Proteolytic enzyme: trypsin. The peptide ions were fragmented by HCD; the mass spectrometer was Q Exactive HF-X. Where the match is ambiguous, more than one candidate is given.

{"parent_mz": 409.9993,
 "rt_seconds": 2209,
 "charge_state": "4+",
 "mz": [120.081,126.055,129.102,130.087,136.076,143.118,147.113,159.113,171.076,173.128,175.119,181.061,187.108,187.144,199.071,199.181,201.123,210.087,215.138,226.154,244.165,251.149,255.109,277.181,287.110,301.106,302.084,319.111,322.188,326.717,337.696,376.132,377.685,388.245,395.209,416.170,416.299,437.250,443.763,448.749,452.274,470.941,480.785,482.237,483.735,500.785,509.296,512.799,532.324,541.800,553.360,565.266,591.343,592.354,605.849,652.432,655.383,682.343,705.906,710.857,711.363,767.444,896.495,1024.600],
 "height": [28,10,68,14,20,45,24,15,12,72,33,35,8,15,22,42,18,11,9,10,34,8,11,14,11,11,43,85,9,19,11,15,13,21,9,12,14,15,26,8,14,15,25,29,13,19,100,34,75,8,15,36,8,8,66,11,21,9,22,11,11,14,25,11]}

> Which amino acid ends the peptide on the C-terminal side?
K, that is, lysine.

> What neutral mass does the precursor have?
Computed: 1635.968 Da. Method: (m/z − 1.00728) × 4.

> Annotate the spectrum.
y1-H2O 129.102 | y1-NH3 130.087 | y1 147.113 | a2 199.181 | y4^2 277.181 | y5^2 326.717 | y3 416.299 | y7^2 448.749 | y12^3 470.941 | y8^2 512.799 | y4 553.360 | y10^2 605.849 | y5 652.432 | y11^2 655.383 | y12^2 705.906 | y6 767.444 | y7 896.495 | y8 1024.600

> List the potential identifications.
* IITVSVKEDVHLRK: 0.99

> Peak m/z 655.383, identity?
You are looking at y11^2 at m/z 655.383, which corresponds to the last 11 residues (VSVKEDVHLRK), charge 2+.

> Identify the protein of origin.
Eukaryotic translation initiation factor 4 gamma 3 (Eif4g3, Q80XI3), residues 710 to 723.

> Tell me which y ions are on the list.
y1, y3, y4, y5, y6, y7, y8, y10, y11 and y12.

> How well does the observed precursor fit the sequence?
The m/z calculates to 409.9991, so the error is +0.6 ppm.